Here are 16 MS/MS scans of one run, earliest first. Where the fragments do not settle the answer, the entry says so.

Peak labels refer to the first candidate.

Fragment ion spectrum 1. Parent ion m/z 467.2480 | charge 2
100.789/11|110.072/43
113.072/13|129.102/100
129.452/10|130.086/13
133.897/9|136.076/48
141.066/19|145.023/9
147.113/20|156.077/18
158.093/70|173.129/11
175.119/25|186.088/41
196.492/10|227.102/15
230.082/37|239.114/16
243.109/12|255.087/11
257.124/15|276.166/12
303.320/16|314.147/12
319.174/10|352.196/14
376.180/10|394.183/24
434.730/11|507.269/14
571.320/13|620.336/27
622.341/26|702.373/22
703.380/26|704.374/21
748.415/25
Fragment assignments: 156.077 -> y1 | 257.124 -> y2 | 394.183 -> y3 | 507.269 -> y4 | 748.415 -> y7 | 186.088 -> b2 | 243.109 -> b3 | 314.147 -> b4 | 239.114 -> y2-H2O | 158.093 -> a2 | 352.196 -> IHT internal | 110.072 -> imm H
Possible peptides:
1. NAGAIIHTH: confident
Modifications: none
Matched intensity: 35%
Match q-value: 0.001

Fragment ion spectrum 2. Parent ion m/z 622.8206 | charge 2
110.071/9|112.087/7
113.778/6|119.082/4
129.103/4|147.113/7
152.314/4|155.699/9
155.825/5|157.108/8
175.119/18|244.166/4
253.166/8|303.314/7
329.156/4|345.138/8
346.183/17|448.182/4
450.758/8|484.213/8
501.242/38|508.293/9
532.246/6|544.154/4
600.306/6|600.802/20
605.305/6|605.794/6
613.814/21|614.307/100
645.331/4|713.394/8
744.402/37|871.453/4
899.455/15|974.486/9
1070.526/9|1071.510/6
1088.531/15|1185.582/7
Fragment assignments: 175.119 -> y1 | 346.183 -> y3 | 532.246 -> y5 | 645.331 -> y6 | 744.402 -> y7 | 1088.531 -> y10 | 501.242 -> b4 | 600.306 -> b5 | 713.394 -> b6 | 899.455 -> b8 | 1070.526 -> b10 | 157.108 -> y1-H2O | 329.156 -> y3-NH3 | 1071.510 -> y10-NH3 | 484.213 -> b4-NH3 | 613.814 -> precursor-H2O++ | 614.307 -> precursor-NH3++ | 345.138 -> TQD internal | 112.087 -> imm R-NH3
Possible peptides:
1. RTQDVLGENGR: confident
Modifications: none
Matched intensity: 70%
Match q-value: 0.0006

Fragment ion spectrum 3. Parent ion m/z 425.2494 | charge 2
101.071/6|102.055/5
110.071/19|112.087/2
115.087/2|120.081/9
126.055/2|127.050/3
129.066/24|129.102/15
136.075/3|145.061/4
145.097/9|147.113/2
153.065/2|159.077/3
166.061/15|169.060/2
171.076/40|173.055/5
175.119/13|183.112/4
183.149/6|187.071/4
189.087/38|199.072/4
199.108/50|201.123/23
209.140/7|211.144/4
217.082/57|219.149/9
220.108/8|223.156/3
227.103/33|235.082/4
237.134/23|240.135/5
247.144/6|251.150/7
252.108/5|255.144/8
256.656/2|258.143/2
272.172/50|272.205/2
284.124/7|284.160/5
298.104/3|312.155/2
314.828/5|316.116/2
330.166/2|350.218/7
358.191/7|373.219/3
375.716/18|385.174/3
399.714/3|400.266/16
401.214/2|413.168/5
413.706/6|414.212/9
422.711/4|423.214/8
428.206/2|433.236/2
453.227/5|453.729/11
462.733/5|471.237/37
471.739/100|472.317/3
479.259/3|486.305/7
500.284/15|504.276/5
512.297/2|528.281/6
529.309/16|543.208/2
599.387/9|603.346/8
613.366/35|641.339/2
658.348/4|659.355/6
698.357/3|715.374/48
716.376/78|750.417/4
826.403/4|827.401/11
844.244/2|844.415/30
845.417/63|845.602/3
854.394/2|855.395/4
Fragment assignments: 175.119 -> y1 | 272.172 -> y2 | 401.214 -> y3 | 500.284 -> y4 | 613.366 -> y5 | 375.716 -> y6++ | 237.134 -> b2 | 350.218 -> b3 | 255.144 -> y2-NH3 | 209.140 -> a2 | 102.055 -> imm E | 110.071 -> imm H | 112.087 -> imm R-NH3
Possible peptides:
1. VHLVEPR: confident
Modifications: none
Matched intensity: 17%
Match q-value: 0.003

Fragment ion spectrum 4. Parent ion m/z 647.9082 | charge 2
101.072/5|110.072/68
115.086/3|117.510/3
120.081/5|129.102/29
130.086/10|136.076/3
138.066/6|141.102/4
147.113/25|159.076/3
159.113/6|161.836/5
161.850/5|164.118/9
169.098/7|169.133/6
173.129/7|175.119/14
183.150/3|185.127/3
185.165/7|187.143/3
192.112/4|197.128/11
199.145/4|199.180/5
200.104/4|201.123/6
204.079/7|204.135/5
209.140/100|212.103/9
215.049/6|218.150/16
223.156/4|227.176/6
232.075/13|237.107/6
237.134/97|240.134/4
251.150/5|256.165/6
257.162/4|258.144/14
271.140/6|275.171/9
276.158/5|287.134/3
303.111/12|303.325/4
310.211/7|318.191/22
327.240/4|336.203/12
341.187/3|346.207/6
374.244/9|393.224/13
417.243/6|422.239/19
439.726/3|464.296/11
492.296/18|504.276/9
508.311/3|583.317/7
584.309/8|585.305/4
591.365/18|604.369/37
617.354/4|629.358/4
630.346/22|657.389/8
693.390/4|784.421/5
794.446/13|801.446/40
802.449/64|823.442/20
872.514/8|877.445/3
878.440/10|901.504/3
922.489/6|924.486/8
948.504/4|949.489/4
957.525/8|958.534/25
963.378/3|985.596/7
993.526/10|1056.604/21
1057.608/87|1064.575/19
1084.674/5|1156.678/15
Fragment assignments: 147.113 -> y1 | 275.171 -> y2 | 374.244 -> y3 | 657.389 -> y6 | 872.514 -> y8 | 985.596 -> y9 | 1084.674 -> y10 | 591.365 -> y11++ | 310.211 -> b3 | 129.102 -> y1-H2O | 130.086 -> y1-NH3 | 257.162 -> y2-H2O | 258.144 -> y2-NH3 | 183.150 -> a2 | 101.072 -> imm Q
Possible peptides:
1. IPVISKPVSVQK: probable
Modifications: none
Matched intensity: 13%
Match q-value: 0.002

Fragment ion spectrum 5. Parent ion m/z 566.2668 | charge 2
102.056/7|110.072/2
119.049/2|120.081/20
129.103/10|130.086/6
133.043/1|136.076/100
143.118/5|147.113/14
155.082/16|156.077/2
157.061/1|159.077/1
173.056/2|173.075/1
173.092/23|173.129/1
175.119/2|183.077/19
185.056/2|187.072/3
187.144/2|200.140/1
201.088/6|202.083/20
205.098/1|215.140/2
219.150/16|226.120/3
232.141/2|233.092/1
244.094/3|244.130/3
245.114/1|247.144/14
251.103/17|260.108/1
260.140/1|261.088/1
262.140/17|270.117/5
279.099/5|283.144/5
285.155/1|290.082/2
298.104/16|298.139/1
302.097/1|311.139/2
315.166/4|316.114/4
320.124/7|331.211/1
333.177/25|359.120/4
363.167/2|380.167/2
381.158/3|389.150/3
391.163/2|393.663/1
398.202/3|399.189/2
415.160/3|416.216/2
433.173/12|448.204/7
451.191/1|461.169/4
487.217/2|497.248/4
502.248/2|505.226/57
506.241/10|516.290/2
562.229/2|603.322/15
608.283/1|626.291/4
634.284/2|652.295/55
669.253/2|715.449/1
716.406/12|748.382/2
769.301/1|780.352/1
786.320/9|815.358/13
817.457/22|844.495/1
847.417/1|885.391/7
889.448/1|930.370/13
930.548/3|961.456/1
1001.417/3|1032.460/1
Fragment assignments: 156.077 -> y1 | 270.117 -> y3 | 497.248 -> y5 | 626.291 -> y6 | 786.320 -> y7 | 393.663 -> y7++ | 885.391 -> y8 | 1032.460 -> y9 | 247.144 -> b2 | 506.241 -> b4 | 380.167 -> y4-H2O | 608.283 -> y6-H2O | 769.301 -> y7-NH3 | 219.150 -> a2 | 102.056 -> imm E | 110.072 -> imm H | 120.081 -> imm F | 133.043 -> imm C(cam)
Possible peptides:
1. VFVC(cam)EVQGGH: probable
Modifications: carbamidomethylation on C4
Matched intensity: 15%
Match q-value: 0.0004

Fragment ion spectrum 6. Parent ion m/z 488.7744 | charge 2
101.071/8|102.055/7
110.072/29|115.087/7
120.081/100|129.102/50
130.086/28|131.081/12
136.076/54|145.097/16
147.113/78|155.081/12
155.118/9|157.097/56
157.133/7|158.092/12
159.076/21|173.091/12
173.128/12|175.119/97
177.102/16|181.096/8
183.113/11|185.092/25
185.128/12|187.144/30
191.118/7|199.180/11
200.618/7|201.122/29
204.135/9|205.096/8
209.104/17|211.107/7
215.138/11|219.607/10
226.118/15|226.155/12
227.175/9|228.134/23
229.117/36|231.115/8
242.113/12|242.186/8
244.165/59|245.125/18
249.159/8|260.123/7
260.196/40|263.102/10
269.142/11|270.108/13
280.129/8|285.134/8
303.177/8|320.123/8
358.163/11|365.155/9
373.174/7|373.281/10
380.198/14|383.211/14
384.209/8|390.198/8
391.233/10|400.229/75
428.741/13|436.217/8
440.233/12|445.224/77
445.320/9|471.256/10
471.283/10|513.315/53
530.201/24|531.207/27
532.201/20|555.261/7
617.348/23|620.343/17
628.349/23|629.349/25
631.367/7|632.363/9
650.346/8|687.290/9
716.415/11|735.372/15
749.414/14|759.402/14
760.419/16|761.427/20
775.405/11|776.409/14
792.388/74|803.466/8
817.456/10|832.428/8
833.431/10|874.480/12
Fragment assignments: 147.113 -> y1 | 260.196 -> y2 | 373.281 -> y3 | 617.348 -> y5 | 716.415 -> y6 | 817.456 -> y7 | 874.480 -> y8 | 159.076 -> b2 | 260.123 -> b3 | 129.102 -> y1-H2O | 130.086 -> y1-NH3 | 242.186 -> y2-H2O | 400.229 -> y7-H2O++ | 428.741 -> y8-H2O++ | 242.113 -> b3-H2O | 131.081 -> a2 | 102.055 -> imm E
Possible peptides:
1. TGTVDEIIK isolated at M+1: confident
Modifications: none
Matched intensity: 21%
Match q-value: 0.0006

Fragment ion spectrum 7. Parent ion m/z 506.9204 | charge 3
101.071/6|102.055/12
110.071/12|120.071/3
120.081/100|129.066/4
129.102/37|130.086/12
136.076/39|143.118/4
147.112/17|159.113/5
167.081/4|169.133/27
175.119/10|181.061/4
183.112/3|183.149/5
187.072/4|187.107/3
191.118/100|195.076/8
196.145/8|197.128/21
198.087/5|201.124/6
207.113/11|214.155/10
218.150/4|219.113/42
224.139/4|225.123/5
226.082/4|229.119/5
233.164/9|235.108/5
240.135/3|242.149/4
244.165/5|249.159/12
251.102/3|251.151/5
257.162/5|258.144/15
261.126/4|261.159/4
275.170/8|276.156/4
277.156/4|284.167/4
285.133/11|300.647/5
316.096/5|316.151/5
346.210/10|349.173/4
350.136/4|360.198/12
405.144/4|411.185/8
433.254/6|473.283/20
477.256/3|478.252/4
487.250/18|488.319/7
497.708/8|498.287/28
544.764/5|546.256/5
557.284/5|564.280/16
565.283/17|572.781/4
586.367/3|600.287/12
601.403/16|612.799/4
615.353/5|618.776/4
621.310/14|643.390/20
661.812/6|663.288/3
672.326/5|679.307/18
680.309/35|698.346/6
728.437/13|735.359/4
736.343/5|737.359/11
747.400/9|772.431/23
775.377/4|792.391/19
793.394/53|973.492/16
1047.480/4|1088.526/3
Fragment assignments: 147.112 -> y1 | 276.156 -> y2 | 747.400 -> y6 | 973.492 -> y8 | 487.250 -> y8++ | 1088.526 -> y9 | 544.764 -> y9++ | 661.812 -> y11++ | 197.128 -> b2 | 546.256 -> b5 | 129.102 -> y1-H2O | 130.086 -> y1-NH3 | 258.144 -> y2-H2O | 478.252 -> y8-H2O++ | 169.133 -> a2 | 350.136 -> SFD internal | 698.346 -> PESIRD internal | 102.055 -> imm E | 120.081 -> imm F
Possible peptides:
1. PVSFDPESIRDEK: likely

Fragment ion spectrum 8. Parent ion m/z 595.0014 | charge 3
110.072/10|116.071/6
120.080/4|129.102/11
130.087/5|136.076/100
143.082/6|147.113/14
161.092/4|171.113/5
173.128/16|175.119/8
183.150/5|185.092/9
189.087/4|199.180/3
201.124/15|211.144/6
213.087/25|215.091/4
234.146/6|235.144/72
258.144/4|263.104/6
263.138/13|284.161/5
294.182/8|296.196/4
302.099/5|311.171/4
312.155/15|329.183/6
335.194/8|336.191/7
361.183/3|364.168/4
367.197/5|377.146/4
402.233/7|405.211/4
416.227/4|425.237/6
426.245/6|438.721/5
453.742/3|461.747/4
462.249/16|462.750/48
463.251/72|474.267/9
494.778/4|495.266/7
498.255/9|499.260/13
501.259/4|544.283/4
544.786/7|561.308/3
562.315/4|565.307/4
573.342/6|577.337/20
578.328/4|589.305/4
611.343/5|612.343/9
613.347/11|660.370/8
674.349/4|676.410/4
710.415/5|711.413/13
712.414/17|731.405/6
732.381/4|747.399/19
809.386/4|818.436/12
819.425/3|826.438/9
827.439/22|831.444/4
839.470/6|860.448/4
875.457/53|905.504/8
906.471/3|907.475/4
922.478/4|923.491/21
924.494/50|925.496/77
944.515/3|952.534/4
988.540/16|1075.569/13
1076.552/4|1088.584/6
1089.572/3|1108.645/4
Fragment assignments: 147.113 -> y1 | 367.197 -> y3 | 577.337 -> y5 | 676.410 -> y6 | 839.470 -> y7 | 952.534 -> y8 | 1108.645 -> y10 | 189.087 -> b2 | 732.381 -> b7 | 831.444 -> b8 | 416.227 -> b8++ | 944.515 -> b9 | 129.102 -> y1-H2O | 130.087 -> y1-NH3 | 463.251 -> y4-NH3 | 284.161 -> b3-H2O | 329.183 -> b6-H2O++ | 1089.572 -> b10-H2O | 161.092 -> a2 | 110.072 -> imm H | 136.076 -> imm Y
Possible peptides:
1. STLVHHGVIYVPLGYK: confident
Modifications: none
Matched intensity: 25%
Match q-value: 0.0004

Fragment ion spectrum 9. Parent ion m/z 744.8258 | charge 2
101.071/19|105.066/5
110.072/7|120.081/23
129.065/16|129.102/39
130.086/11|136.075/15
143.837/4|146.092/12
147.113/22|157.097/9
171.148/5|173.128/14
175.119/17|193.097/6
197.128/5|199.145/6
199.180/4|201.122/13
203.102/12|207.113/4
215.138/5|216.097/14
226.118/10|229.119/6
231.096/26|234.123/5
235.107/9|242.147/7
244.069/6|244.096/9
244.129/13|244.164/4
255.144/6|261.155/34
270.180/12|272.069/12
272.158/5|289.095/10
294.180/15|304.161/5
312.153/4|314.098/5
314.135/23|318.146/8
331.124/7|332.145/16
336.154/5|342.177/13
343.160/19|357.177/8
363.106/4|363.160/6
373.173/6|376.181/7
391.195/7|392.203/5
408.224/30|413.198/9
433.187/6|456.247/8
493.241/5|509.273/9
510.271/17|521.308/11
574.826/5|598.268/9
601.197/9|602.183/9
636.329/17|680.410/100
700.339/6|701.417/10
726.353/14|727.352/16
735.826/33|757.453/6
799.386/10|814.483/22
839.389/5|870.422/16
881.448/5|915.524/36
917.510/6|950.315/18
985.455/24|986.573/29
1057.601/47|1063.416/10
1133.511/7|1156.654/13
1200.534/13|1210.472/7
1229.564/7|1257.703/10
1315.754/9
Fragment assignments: 147.113 -> y1 | 261.155 -> y2 | 408.224 -> y3 | 521.308 -> y4 | 636.329 -> y5 | 799.386 -> y6 | 870.422 -> y7 | 985.455 -> y8 | 493.241 -> y8++ | 1200.534 -> y10 | 289.095 -> b2 | 129.102 -> y1-H2O | 130.086 -> y1-NH3 | 244.129 -> y2-NH3 | 391.195 -> y3-NH3 | 272.069 -> b2-NH3 | 601.197 -> b5-H2O | 602.183 -> b5-NH3 | 950.315 -> b8-H2O | 1063.416 -> b9-H2O | 1210.472 -> b10-H2O | 101.071 -> a1 | 735.826 -> precursor-H2O++ | 331.124 -> SQD internal | 120.081 -> imm F | 136.075 -> imm Y
Possible peptides:
1. QC(cam)SQDAYDLFNK: confident
Modifications: carbamidomethylation on C2
Matched intensity: 34%
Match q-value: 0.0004

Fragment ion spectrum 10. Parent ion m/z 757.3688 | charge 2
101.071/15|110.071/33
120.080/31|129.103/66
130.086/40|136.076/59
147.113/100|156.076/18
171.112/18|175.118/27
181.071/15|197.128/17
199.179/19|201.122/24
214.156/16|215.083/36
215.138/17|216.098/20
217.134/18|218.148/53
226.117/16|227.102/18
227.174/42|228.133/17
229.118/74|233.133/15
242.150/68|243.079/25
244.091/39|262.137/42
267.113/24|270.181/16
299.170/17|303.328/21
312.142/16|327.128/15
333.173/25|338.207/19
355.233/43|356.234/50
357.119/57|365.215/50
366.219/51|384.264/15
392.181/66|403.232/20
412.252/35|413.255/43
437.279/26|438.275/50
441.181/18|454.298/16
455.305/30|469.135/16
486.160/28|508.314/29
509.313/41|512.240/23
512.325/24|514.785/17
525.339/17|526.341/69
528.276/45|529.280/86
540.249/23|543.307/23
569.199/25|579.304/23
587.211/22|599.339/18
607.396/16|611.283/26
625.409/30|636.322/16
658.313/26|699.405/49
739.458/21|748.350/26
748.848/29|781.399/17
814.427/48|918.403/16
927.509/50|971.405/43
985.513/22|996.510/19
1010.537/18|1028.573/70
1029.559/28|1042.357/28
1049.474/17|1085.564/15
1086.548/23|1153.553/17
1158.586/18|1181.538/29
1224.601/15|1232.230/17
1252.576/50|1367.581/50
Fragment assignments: 147.113 -> y1 | 262.137 -> y2 | 333.173 -> y3 | 543.307 -> y5 | 699.405 -> y6 | 814.427 -> y7 | 927.509 -> y8 | 1028.573 -> y9 | 514.785 -> y9++ | 579.304 -> y10++ | 636.322 -> y11++ | 243.079 -> b2 | 357.119 -> b3 | 486.160 -> b4 | 587.211 -> b5 | 971.405 -> b8 | 1181.538 -> b10 | 1252.576 -> b11 | 130.086 -> y1-NH3 | 1010.537 -> y9-H2O | 469.135 -> b4-NH3 | 569.199 -> b5-H2O | 215.083 -> a2 | 1153.553 -> a10 | 748.350 -> precursor-H2O++ | 748.848 -> precursor-NH3++ | 438.275 -> RPLA internal
Possible peptides:
1. C(pyrocam)VNETLDRPLADK: likely

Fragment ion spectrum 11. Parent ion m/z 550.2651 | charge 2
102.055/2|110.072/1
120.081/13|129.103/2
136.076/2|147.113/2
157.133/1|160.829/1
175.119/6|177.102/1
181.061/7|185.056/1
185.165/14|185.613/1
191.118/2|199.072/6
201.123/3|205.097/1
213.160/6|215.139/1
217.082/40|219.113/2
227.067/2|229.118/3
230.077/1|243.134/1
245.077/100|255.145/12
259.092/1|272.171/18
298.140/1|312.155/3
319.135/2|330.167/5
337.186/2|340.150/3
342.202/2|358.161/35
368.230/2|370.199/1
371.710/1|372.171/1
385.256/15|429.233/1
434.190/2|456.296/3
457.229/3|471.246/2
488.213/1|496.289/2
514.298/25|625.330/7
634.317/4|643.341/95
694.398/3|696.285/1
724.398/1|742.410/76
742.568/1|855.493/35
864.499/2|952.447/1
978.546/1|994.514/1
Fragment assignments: 147.113 -> y1 | 337.186 -> y2 | 634.317 -> y5 | 952.447 -> y8 | 205.097 -> b2 | 319.135 -> b3 | 129.103 -> y1-H2O | 177.102 -> a2 | 102.055 -> imm E | 120.081 -> imm F
Possible peptides:
1. FGNFPAEW(kyn)K: unlikely

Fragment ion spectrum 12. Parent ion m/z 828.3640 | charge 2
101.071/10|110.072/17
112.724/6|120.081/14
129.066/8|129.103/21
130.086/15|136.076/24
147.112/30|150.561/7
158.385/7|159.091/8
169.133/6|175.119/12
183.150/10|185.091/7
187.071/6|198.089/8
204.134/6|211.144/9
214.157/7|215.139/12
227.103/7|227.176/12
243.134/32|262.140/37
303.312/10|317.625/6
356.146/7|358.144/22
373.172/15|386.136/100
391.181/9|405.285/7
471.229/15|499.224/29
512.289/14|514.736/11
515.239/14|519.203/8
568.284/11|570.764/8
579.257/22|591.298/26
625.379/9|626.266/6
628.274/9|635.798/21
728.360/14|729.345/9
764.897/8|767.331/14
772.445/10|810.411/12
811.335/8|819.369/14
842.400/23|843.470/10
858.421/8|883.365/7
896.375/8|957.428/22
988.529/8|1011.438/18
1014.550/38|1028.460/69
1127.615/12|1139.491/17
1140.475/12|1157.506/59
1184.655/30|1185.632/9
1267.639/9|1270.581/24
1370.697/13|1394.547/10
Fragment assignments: 147.112 -> y1 | 262.140 -> y2 | 391.181 -> y3 | 591.298 -> y5 | 728.360 -> y6 | 842.400 -> y7 | 957.428 -> y8 | 1028.460 -> y9 | 514.736 -> y9++ | 1157.506 -> y10 | 579.257 -> y10++ | 1270.581 -> y11 | 635.798 -> y11++ | 386.136 -> b3 | 499.224 -> b4 | 628.274 -> b5 | 129.103 -> y1-H2O | 130.086 -> y1-NH3 | 373.172 -> y3-H2O | 1011.438 -> y9-NH3 | 1139.491 -> y10-H2O | 1140.475 -> y10-NH3 | 358.144 -> a3 | 471.229 -> a4 | 819.369 -> precursor-H2O++ | 187.071 -> AD internal | 215.139 -> EI-CO internal | 227.176 -> IL internal | 243.134 -> EI internal | 110.072 -> imm H | 515.239 -> y9++ 13C
Possible peptides:
1. C(pyrocam)EILEADNHSLEDK: likely

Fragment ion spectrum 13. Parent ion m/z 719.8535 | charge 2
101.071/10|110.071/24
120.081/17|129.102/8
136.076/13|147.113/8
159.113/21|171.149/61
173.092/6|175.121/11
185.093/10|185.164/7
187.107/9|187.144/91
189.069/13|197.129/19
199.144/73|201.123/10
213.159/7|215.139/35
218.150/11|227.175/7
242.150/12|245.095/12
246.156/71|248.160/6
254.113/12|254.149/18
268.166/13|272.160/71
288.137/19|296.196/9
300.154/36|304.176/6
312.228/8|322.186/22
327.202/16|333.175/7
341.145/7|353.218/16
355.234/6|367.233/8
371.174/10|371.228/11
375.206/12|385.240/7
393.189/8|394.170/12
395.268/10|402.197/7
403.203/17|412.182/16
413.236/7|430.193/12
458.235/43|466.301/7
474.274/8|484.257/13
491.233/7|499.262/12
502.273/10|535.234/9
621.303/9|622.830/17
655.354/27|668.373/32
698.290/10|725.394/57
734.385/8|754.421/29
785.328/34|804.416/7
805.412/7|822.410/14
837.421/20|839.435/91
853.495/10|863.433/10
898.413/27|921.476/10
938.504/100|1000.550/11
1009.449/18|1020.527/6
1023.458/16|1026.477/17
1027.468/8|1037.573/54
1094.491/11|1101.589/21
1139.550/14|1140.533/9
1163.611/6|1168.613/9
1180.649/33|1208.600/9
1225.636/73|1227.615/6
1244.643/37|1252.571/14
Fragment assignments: 147.113 -> y1 | 218.150 -> y2 | 333.175 -> y3 | 535.234 -> y5 | 698.290 -> y6 | 785.328 -> y7 | 898.413 -> y8 | 1026.477 -> y9 | 1139.550 -> y10 | 300.154 -> b3 | 413.236 -> b4 | 129.102 -> y1-H2O | 201.123 -> y2-NH3 | 430.193 -> y4-H2O | 341.145 -> y6-NH3++ | 1009.449 -> y9-NH3 | 272.160 -> a3 | 101.071 -> imm Q | 136.076 -> imm Y
Possible peptides:
1. ADILQLSYSDDAK: confident
Modifications: none
Matched intensity: 17%
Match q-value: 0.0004

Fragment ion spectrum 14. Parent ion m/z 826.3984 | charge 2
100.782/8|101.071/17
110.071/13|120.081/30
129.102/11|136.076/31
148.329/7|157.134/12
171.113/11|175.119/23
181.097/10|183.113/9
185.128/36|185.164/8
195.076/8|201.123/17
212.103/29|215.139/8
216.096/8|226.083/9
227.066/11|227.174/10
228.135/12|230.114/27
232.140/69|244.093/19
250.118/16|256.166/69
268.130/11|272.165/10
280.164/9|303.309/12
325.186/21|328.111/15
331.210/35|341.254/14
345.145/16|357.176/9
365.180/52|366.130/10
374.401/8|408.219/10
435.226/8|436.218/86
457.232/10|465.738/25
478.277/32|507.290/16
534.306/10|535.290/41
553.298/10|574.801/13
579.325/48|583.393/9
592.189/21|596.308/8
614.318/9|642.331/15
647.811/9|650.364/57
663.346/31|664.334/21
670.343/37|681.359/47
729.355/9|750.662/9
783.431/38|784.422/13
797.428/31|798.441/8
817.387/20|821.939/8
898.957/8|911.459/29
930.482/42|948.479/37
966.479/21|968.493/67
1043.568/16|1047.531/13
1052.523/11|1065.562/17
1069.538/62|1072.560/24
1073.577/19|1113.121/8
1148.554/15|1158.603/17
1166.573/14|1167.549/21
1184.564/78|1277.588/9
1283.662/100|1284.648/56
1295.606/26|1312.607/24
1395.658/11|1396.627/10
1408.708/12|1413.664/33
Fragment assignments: 670.343 -> y6 | 783.431 -> y7 | 930.482 -> y8 | 1043.568 -> y9 | 1158.603 -> y10 | 1408.708 -> y12 | 244.093 -> b2 | 457.232 -> y8-NH3++ | 226.083 -> b2-H2O | 227.066 -> b2-NH3 | 592.189 -> b5-NH3 | 101.071 -> a1 | 216.096 -> a2 | 817.387 -> precursor-H2O++ | 110.071 -> imm H | 120.081 -> imm F | 136.076 -> imm Y
Possible peptides:
1. QDSYDLFLGGFRPH: likely

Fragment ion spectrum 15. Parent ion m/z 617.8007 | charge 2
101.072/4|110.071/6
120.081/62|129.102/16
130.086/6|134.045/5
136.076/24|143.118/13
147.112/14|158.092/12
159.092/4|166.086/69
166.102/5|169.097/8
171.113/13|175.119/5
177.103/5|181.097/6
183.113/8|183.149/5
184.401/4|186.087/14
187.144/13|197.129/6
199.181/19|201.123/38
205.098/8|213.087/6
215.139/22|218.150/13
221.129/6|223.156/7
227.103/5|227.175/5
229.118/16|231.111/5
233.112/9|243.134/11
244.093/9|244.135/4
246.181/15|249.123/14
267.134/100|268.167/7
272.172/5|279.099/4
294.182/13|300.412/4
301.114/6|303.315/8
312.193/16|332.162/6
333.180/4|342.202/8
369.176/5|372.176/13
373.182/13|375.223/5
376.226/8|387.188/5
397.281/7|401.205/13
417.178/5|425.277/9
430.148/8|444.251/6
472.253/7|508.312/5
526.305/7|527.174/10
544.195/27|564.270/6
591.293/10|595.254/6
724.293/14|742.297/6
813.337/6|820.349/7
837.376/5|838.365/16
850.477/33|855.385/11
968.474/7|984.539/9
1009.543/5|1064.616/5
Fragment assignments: 166.086 -> y1 | 267.134 -> y2 | 186.087 -> b2 | 301.114 -> b3 | 544.195 -> b5 | 742.297 -> b7 | 855.385 -> b8 | 968.474 -> b9 | 249.123 -> y2-H2O | 527.174 -> b5-NH3 | 724.293 -> b7-H2O | 837.376 -> b8-H2O | 838.365 -> b8-NH3 | 158.092 -> a2 | 294.182 -> PTL-H2O internal | 312.193 -> PTL internal | 425.277 -> PTLI internal | 120.081 -> imm F
Possible peptides:
1. NADNEPTLITF: confident
Modifications: none
Matched intensity: 40%
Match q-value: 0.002

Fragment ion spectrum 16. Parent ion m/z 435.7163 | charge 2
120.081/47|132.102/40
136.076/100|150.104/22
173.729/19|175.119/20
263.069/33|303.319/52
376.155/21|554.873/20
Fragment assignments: 132.102 -> y1 | 263.069 -> b2 | 376.155 -> b3 | 136.076 -> imm Y
Possible peptides:
1. M(ox)DLLSYL: confident
Modifications: oxidation on M1
Matched intensity: 52%
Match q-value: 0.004

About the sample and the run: Protease for the digest: trypsin. Note that fragmentation was by HCD.